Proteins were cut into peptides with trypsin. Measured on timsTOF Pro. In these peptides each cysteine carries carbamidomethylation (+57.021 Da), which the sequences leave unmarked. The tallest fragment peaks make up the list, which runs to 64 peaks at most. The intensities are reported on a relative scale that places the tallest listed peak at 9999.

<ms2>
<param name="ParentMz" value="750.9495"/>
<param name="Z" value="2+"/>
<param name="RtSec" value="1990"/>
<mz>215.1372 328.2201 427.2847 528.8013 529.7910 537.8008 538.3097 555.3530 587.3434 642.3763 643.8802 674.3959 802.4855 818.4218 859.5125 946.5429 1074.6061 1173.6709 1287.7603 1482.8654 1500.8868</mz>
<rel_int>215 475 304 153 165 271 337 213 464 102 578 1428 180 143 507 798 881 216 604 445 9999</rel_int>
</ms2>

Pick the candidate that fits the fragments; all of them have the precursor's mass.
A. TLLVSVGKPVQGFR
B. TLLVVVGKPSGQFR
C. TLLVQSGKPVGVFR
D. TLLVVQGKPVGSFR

TLLVQSGKPVGVFR, option C. b and y ions matched in the spectrum: 8 for A, 8 for B, 14 for C and 8 for D.

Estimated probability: 0.99
Fragment ions: 674.40 y6; 802.49 y7; 859.51 y8; 946.54 y9; 1074.61 y10; 537.80 y10++; 1173.67 y11; 587.34 y11++; 643.88 y12++; 215.14 b2; 328.22 b3; 427.28 b4; 555.35 b5; 642.38 b6; 528.80 y10-H2O++; 1500.89 precursor